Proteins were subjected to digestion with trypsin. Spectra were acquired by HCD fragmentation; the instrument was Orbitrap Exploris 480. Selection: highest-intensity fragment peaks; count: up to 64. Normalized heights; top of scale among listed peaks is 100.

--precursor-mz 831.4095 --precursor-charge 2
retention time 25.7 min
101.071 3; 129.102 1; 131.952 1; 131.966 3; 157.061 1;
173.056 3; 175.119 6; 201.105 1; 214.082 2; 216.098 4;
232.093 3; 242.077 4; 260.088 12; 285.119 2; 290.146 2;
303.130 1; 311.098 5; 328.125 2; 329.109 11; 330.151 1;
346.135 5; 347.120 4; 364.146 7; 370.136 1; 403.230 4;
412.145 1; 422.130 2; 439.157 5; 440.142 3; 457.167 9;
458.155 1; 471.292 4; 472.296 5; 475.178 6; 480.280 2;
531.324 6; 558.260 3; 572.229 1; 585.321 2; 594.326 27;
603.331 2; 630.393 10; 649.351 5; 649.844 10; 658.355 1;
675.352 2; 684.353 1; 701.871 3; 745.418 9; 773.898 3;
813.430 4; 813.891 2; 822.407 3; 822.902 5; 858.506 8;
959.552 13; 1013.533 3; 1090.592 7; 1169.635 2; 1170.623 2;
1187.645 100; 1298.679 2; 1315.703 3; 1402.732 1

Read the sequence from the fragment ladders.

At charge 2+, a precursor m/z of 831.4095 gives a neutral mass of 1660.804 Da.

From the C-terminus, the y series, with water plus one proton (19.018) as its origin:
y1 175.119: +156.101 = R
y2 290.146: +115.027 = D
y3 403.230: +113.084 = L/I
y4 531.324: +128.094 = K
y5 630.393: +99.069 = V
y6 745.418: +115.025 = D
y7 858.506: +113.088 = L/I
y8 959.552: +101.046 = T
y9 1090.592: +131.040 = M
y10 1187.645: +97.053 = P
y11 1315.703: +128.058 = Q
y12 1402.732: +87.029 = S
From the final y ion to the full peptide (MH+): 259.08 = maybe M + Q; order not shown

b series, read from the N-terminus, starting from a proton (1.007):
b2 173.056: +172.049 = maybe D + G; order not shown
b3 260.088: +87.032 = S
b4 347.120: +87.032 = S
b5 475.178: +128.058 = Q
b6 572.229: +97.051 = P

Reading, N- to C-terminus: [172.049 Da]SSQPMTLDVKLDR (unresolved stretches are given as masses). Leu and Ile weigh the same, so both are written L.

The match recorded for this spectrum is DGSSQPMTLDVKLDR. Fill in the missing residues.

Gap 172.049 -> DG (172.048)
Peptide mass: 1660.809 Da (calculated).

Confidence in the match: secure
Fragment ions:
175.119,y1
290.146,y2
403.230,y3
531.324,y4
630.393,y5
745.418,y6
858.506,y7
959.552,y8
480.280,y8²⁺
1090.592,y9
1187.645,y10
594.326,y10²⁺
1315.703,y11
658.355,y11²⁺
1402.732,y12
701.871,y12²⁺
773.898,y14²⁺
173.056,b2
260.088,b3
347.120,b4
475.178,b5
572.229,b6
1169.635,y10-H2O
1170.623,y10-NH3
585.321,y10-H2O²⁺
1298.679,y11-NH3
649.351,y11-H2O²⁺
649.844,y11-NH3²⁺
242.077,b3-H2O
329.109,b4-H2O
457.167,b5-H2O
458.155,b5-NH3
232.093,a3
822.407,prec-H2O²⁺
822.902,prec-NH3²⁺
216.098,internal SQ
285.119,internal SSQ-H2O
303.130,internal SSQ
330.151,internal PMT
558.260,internal PMTLD
101.071,immonium Q